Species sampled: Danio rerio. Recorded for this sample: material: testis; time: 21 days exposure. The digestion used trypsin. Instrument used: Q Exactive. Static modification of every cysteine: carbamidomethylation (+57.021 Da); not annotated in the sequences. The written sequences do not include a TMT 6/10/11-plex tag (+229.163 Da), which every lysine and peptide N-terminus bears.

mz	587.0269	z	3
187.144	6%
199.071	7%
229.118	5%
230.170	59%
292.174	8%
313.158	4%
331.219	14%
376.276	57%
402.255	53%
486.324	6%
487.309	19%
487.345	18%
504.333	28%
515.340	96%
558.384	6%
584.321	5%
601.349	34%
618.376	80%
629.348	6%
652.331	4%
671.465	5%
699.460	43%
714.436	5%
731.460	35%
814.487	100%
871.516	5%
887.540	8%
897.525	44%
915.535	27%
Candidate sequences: {"TAIAIDTIINQK": "99%"}
Modified residues: only the fixed ones
Matched intensity: 94%
Backbone bonds with an ion: 10 of 11
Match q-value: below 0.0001
Protein: ATP synthase subunit alpha (atp5fa1, Q08BA1)
Measured neutral mass: 1758.059 Da
Residues the ladder does not order: A4-I5
What each peak is:
b(6)	814.487
b(3)	515.340
y(3)	618.376
cleaved tag	230.170
y(1)	376.276
b(2)	402.255
b(7)-H2O	897.525
b(5)	699.460
y(4)	731.460
y(3)-NH3	601.349
y(2)	504.333
b(7)	915.535
y(2)-NH3	487.309
a(3)	487.345
b(1)	331.219
a(7)	887.540
y(2)-H2O	486.324
y(4)-NH3	714.436
internal-ID	229.118
a(5)	671.465